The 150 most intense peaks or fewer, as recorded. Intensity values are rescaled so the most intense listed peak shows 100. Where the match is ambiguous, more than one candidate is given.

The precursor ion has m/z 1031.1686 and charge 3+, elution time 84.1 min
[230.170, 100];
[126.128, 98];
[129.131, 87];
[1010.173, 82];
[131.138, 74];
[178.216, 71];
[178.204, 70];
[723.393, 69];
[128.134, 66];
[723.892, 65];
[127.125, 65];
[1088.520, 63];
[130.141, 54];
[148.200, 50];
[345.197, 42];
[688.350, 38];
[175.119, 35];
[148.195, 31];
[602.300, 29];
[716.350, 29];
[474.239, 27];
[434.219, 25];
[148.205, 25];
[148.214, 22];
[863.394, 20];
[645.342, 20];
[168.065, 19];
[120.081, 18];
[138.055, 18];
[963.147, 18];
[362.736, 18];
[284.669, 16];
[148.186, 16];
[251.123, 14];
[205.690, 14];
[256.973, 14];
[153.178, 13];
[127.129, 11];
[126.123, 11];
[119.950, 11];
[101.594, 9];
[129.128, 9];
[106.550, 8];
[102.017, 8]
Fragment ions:
y1: 175.12
y3: 434.22
y9: 1088.52
y10 2+: 723.39
b1: 345.20
b2: 474.24
b3: 602.30
b4: 716.35
a4: 688.35
imm(F): 120.08
whole tag: 230.17
reporter ion: 126.12
reporter ion: 126.13
reporter ion: 127.13
reporter ion: 127.13
reporter ion: 128.13
reporter ion: 129.13
reporter ion: 129.13
reporter ion: 130.14
reporter ion: 131.14
y10 2+ 13C: 723.89
What it could be:
  [+229.1629]-DEQNM[+15.9949]GLSFYTDK[+229.1629]PQATQEQMR, 90%
PTMs: a TMT 6/10/11-plex tag on the N-terminus, oxidation on M5 and a TMT 6/10/11-plex tag on K13 | Elemental formula: C125[13C]8H209N33[15N]2O45S2 | Precursor error: +1.5 ppm | Share of listed intensity explained: 63% | Order not shown by the fragments: M5-D12, P14-E19, Q20-M21

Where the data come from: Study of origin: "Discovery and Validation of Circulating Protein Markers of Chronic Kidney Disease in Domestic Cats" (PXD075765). Sample organism: Felis catus. The sample was digested using trypsin. The instrument used was Orbitrap Fusion Lumos.